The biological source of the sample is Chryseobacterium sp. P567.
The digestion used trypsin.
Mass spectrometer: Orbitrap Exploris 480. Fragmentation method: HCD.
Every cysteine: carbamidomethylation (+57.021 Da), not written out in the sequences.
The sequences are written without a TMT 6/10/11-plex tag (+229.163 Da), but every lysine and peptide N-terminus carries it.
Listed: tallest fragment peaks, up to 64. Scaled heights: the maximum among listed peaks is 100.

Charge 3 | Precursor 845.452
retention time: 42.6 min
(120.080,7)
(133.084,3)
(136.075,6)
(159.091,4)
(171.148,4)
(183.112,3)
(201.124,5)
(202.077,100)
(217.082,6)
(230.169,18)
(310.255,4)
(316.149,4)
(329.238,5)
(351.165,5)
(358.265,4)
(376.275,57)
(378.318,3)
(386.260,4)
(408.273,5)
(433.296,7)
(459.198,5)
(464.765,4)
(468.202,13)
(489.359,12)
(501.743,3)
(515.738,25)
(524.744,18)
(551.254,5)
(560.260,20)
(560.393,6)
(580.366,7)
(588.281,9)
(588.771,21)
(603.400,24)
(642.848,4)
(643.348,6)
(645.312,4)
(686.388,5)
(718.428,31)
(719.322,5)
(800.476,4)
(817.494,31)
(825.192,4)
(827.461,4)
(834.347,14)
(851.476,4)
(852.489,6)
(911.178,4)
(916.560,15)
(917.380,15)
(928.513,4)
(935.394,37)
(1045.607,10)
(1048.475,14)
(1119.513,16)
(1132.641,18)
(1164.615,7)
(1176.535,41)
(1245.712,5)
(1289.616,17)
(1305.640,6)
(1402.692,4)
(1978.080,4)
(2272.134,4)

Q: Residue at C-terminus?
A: Lysine, K.

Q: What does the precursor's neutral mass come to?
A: The value is 2533.334 Da, the product of (m/z − 1.00728) and 3.

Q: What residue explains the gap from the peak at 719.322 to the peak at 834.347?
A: For a gap of 115.025, the match is aspartate (D), with residue mass 115.027.

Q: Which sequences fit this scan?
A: ENDMDTIAGLISEVVDNIK [99%]

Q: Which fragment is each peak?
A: 376.28 [y1] | 1176.54 [b9] | 935.39 [b6] | 718.43 [y4] | 817.49 [y5] | 603.40 [y3] | 230.17 [intact tag] | 1132.64 [y8] | 1289.62 [b10] | 1119.51 [b8] | 916.56 [y6] | 917.38 [b6-H2O] | 834.35 [b5] | 1048.48 [b7] | 489.36 [y2] | 1045.61 [y7] | 588.28 [b3] | 217.08 [int(DT)] | 1245.71 [y9] | 719.32 [b4] | 201.12 [int(IS)] | 1402.69 [b11] | 316.15 [int(SEV)] | 800.48 [y13++] | 358.27 [y1-H2O] | 183.11 [int(IS-H2O)]

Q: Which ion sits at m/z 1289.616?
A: m/z: 1289.616 | Ion: b10 | Description: the first 10 residues (ENDMDTIAGL), charge 1+